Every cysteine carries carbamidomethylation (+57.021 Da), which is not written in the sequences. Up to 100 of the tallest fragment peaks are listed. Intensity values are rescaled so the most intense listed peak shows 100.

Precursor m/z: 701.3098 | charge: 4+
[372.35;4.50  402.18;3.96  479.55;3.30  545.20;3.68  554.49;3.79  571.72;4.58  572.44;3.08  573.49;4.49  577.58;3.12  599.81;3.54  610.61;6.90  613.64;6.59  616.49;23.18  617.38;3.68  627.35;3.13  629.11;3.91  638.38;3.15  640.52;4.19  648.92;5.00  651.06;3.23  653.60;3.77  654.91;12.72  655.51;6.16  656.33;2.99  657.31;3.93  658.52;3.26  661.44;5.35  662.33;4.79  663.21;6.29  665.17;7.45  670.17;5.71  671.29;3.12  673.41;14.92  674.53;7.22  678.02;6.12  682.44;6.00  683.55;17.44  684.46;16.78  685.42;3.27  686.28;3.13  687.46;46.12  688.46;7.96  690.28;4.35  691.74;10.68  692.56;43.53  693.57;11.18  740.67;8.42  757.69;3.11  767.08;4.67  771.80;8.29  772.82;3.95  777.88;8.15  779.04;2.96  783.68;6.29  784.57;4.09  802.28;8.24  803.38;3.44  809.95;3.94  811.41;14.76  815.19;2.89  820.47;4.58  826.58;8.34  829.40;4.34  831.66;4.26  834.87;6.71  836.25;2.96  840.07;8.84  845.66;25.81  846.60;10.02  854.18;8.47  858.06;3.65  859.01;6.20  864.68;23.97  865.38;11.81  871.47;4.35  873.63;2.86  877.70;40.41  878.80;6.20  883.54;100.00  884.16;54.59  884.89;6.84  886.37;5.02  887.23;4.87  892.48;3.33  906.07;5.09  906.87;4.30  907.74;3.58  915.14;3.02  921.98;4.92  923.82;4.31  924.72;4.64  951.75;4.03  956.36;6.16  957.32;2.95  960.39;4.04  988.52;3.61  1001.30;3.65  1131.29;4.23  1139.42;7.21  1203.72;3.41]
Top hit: GPGGGEQEEDGEKKEEGEGTEGEDKPK, probability 0.99
PTMs: none
Monoisotopic mass: 2801.2111 Da
Share of listed intensity explained: 35%
Precursor neutral mass: 2801.210 Da
Residues whose order the peaks leave open: G1-P2, E6-E9, G11-T20, G22-D24, P26-K27
What each peak is: 372.35 y_3 | 673.41 y_6 | 802.28 y_7 | 654.91 y_18^3+ | 826.58 y_22^3+ | 845.66 y_23^3+ | 864.68 y_24^3+ | 883.54 y_25^3+ | 956.36 b_10 | 811.41 b_24^3+ | 854.18 b_25^3+ | 877.70 y_25-H2O^3+ | 616.49 y_5 or y_17^3+ | 674.53 y_6 13C | 803.38 y_7 13C | 957.32 b_10 13C

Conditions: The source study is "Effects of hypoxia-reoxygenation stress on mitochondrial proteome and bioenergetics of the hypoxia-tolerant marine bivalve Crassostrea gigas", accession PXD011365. Derived from Magallana gigas. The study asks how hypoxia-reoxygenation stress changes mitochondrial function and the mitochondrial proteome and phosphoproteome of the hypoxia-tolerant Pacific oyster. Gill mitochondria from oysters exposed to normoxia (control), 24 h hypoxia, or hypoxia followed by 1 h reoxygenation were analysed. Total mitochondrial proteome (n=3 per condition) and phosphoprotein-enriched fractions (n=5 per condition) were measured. Sample details: material: gill mitochondria; extract: phosphoprotein-enriched mitochondrial proteins. The enzyme used for digestion was trypsin. Fragmented by CID. The fragment scans are low resolution (about ±0.5 m/z).